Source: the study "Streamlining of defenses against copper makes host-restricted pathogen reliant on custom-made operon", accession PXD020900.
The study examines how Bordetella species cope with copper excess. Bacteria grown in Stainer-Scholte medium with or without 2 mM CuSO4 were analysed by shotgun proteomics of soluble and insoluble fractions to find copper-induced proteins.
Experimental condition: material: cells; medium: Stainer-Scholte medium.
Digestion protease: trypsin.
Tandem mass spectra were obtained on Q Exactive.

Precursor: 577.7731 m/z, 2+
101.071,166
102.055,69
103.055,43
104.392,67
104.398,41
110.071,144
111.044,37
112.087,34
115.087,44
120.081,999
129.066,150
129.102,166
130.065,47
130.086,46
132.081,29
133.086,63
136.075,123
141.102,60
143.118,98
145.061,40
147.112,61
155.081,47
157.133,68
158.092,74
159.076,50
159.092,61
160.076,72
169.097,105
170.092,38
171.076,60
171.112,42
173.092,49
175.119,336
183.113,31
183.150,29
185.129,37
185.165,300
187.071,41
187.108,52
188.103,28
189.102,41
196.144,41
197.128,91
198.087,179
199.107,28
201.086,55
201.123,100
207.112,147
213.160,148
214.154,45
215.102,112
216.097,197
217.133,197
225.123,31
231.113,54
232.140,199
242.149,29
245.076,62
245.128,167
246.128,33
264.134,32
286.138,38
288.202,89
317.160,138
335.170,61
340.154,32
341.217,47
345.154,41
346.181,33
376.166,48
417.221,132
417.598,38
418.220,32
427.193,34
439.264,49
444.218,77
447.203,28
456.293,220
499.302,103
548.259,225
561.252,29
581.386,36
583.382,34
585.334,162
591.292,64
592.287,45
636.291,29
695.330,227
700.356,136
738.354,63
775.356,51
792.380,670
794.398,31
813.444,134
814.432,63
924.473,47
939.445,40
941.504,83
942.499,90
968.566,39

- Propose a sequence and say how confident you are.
  AGSFPFMANGR
P(correct): 99%

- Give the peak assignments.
  a(2) 101.07; imm. R-NH3 112.09; imm. F 120.08; b(2) 129.07; y(1)-NH3 158.09; y(1) 175.12; a(3) 188.10; b(3)-H2O 198.09; b(3) 216.10; y(2) 232.14; b(4)-H2O 345.15; y(3) 346.18; internal PFM 376.17; y(4) 417.22; internal PFMA 447.20; y(5) 548.26; y(6) 695.33; y(7)-NH3 775.36; y(7) 792.38; y(8) 939.45

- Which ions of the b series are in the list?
  b2 and b3.

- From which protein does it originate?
  Dihydrolipoyl dehydrogenase (lpdA_2, A0ABR4RDU7), residues 385 to 395.

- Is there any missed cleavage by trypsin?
  No.

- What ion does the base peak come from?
  m/z 120.081 corresponds to imm. F, i.e. the immonium ion of phenylalanine.